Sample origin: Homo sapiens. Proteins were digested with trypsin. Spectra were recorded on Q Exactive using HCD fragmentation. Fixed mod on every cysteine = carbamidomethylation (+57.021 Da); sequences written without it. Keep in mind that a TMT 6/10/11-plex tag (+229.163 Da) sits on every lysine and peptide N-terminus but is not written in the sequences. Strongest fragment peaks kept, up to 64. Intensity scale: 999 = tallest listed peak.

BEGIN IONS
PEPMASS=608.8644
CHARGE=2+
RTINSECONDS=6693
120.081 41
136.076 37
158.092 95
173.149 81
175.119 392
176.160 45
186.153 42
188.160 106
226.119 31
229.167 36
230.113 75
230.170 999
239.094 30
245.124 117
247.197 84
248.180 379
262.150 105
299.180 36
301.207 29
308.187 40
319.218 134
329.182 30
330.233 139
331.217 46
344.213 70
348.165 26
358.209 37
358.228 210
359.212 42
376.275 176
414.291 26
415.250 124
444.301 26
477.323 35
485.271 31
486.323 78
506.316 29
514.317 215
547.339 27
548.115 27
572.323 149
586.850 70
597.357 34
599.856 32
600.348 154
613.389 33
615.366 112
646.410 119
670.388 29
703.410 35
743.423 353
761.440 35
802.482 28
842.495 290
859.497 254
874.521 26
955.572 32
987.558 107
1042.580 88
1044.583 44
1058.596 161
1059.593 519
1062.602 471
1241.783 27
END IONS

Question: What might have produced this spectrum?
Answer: {"QGVTQVLSR": "99%"}

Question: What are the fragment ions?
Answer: 230.170 whole tag, 175.119 y1, 743.423 b5, 842.495 b6, 859.497 y8, 514.317 b3, 358.228 b1, 600.348 parent-NH3++, 330.233 a1, 415.250 b2, 245.124 y2-NH3, 615.366 b4, 262.150 y2, 158.092 y1-NH3, 486.323 a3, 358.209 y3-NH3, 703.410 y6, 597.357 b4-H2O, 955.572 b7, 599.856 parent-H2O++, 329.182 int(VTQ), 802.482 y7
Apparently also in the isolation window: NLDVGNK, 2+, precursor 609.37. Ions: 376.275 y1, 547.339 y3, 572.323 b3, 646.410 y4, 874.521 y6